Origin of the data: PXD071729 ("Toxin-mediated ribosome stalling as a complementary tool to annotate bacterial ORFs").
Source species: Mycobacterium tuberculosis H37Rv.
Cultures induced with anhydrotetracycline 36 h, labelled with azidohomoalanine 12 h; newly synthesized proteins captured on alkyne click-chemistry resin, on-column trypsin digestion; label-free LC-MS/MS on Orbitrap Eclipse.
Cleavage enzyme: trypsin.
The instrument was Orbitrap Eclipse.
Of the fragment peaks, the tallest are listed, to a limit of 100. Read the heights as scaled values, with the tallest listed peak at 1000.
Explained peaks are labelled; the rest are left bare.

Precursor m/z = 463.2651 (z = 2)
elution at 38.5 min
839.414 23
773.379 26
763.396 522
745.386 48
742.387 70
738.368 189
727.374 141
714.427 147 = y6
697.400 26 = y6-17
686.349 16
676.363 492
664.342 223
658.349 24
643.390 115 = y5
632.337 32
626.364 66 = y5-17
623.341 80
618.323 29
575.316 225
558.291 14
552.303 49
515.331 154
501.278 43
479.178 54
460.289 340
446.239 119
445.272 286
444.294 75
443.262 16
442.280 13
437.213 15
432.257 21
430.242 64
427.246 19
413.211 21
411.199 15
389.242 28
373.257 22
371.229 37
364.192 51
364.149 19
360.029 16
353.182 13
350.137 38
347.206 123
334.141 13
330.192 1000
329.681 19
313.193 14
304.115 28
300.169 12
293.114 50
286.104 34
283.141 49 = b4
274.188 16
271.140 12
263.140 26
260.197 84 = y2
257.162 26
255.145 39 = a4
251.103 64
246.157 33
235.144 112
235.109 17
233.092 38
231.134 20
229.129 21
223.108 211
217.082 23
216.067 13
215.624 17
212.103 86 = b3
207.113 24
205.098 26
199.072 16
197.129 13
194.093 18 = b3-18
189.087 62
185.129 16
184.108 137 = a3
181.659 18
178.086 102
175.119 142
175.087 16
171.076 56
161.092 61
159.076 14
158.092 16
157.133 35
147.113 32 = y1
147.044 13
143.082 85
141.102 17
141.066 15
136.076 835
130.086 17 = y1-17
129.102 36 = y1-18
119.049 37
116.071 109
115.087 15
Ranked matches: {"GPGAFHVLK": "fairly high"}
Modified residues: none
Intensity explained: 10%
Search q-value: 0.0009
Likely co-fragmented peptide: YSTDLTAR, charge 2, m/z 463.73; its peaks: y1 175.119, y2 246.157, b2 251.103, y3 347.206, y4 460.289, y5 575.316, y6 676.363, y7 763.396